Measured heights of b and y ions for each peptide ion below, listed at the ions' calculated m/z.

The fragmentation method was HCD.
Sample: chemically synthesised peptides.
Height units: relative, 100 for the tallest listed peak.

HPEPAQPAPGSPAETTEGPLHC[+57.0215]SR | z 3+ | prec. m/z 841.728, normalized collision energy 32
175.12	7	y1
235.12	58	b2
262.15	12	y2
266.63	2	b5^2+
280.12	11	y4^2+
330.66	20	b6^2+
336.67	1	y5^2+
364.16	19	b3
379.19	19	b7^2+
385.19	15	y6^2+
413.70	39	y7^2+
414.70	13	b8^2+
422.18	36	y3
461.21	2	b4
478.22	7	y8^2+
491.74	2	b10^2+
528.75	14	y9^2+
532.25	16	b5
535.26	4	b11^2+
559.24	39	y4
579.27	19	y10^2+
619.30	4	b13^2+
643.79	10	y11^2+
660.31	94	b6
672.32	8	y5
679.31	5	y12^2+
683.82	2	b14^2+
727.84	54	y13^2+
734.35	2	b15^2+
757.36	2	b7
769.38	45	y6
771.35	13	y14^2+
799.86	2	y15^2+
826.40	100	y7
828.40	100	b8
848.39	69	y16^2+
849.39	28	b17^2+
883.91	5	y17^2+
932.44	34	y18^2+
955.44	47	y8
982.47	6	b10
996.47	1	y19^2+
1051.50	29	b21^2+
1056.49	43	y9
1069.51	43	b11
1080.51	12	y21^2+
1145.03	2	y22^2+
1157.54	47	y10
1193.56	2	y23^2+
1237.60	5	b13
1286.58	21	y11
1357.62	12	y12
1366.64	6	b14
1454.67	31	y13
1467.69	2	b15
1541.70	3	y14
1598.72	4	y15
1695.78	21	y16
1697.78	9	b17
1754.80	1	b18
1863.87	3	y18

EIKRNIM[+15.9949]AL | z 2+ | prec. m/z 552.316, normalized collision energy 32
132.10	48	y1
203.14	70	y2
243.13	15	b2
350.17	24	y3
431.25	58	y7^2+
451.25	21	b7^2+
486.77	48	b8^2+
487.79	52	y8^2+
527.33	18	b4
641.37	30	b5
733.40	42	y6
754.46	58	b6
861.50	100	y7
901.49	36	b7
972.53	18	b8

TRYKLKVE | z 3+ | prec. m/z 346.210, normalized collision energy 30
148.06	100	y1
244.66	8	y4^2+
247.13	28	y2
258.16	97	b2
308.71	5	y5^2+
331.70	24	b5^2+
375.22	61	y3
390.24	3	y6^2+
395.75	59	b6^2+
421.22	32	b3
445.28	32	b7^2+
468.29	9	y7^2+
488.31	36	y4
549.31	63	b4
616.40	7	y5
662.40	38	b5
790.49	9	b6

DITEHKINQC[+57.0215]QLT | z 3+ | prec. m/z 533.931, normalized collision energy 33
120.07	100	y1
229.12	39	b2
233.15	14	y2
330.17	12	b3
459.21	2	b4
476.25	4	b8^2+
540.28	13	b9^2+
596.27	12	b5
620.29	31	b10^2+
684.32	26	b11^2+
686.34	2	y11^2+
724.36	7	b6
740.86	3	b12^2+
837.45	7	b7
951.49	5	b8
1079.55	4	b9
1239.58	2	b10

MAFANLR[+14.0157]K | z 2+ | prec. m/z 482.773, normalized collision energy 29
147.11	3	y1
203.08	40	b2
272.68	1	y4^2+
308.20	8	y5^2+
317.23	3	y2
350.15	16	b3
381.73	80	y6^2+
417.25	40	y7^2+
421.19	1	b4
430.31	6	y3
544.36	40	y4
615.39	76	y5
762.46	100	y6
818.43	1	b7
833.50	48	y7

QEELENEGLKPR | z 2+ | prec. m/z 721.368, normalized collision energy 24
175.12	18	y1
258.11	36	b2
272.17	100	y2
387.15	36	b3
400.27	55	y3
500.24	9	b4
528.30	18	y9^2+
570.37	45	y5
592.82	64	y10^2+
629.28	18	b5
657.34	27	y11^2+
699.41	27	y6
813.46	64	y7
942.50	73	y8
1042.47	18	b9
1055.58	45	y9
1170.56	9	b10
1184.63	45	y10

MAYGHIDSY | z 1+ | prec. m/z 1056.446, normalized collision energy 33
203.08	3	b2
269.11	4	y2
560.23	100	b5
634.28	22	y5
673.31	38	b6
691.30	16	y6
788.34	26	b7
854.37	11	y7
875.37	8	b8
925.41	3	y8

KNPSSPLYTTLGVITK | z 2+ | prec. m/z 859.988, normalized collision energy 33
147.11	49	y1
243.15	77	b2
248.16	82	y2
361.24	51	y3
427.23	10	b4
460.31	8	y4
514.26	28	b5
517.33	54	y5
603.36	13	y11^2+
630.34	10	b12^2+
646.88	10	y12^2+
679.87	5	b13^2+
724.40	8	b7
731.47	23	y7
738.92	31	y14^2+
795.94	10	y15^2+
832.51	41	y8
995.58	33	y9
1108.66	8	y10
1202.64	5	b11
1205.71	100	y11
1259.66	21	b12
1292.75	31	y12
1358.73	21	b13
1379.78	15	y13
1471.82	5	b14
1476.83	85	y14
1590.87	10	y15

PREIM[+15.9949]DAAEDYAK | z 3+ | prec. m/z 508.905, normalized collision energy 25
147.11	4	y1
218.15	4	y2
248.65	3	b4^2+
254.16	2	b2
322.17	26	b5^2+
348.66	4	y6^2+
379.68	100	b6^2+
381.21	9	y3
383.20	25	b3
415.20	45	b7^2+
441.70	2	y8^2+
450.72	7	b8^2+
496.24	9	y4
496.29	9	b4
515.21	5	y9^2+
572.75	5	b10^2+
625.28	39	y5
643.32	9	b5
696.32	98	y6
714.33	2	y12^2+
758.35	23	b6
767.36	14	y7
829.39	10	b7
882.38	24	y8
900.42	3	b8

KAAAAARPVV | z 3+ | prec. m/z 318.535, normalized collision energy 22
118.09	34	y1
200.14	4	b2
217.15	1	y2
271.18	9	b3
320.70	27	b7^2+
342.21	23	b4
369.22	18	b8^2+
413.25	15	b5
418.76	100	b9^2+
470.31	8	y4
541.35	36	y5
612.38	5	y6

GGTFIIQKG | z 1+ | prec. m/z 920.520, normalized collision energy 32
204.13	42	y2
216.10	25	b3
332.19	26	y3
363.17	100	b4
445.28	34	y4
476.25	98	b5
558.36	9	y5
589.33	26	b6
705.43	4	y6
717.39	6	b7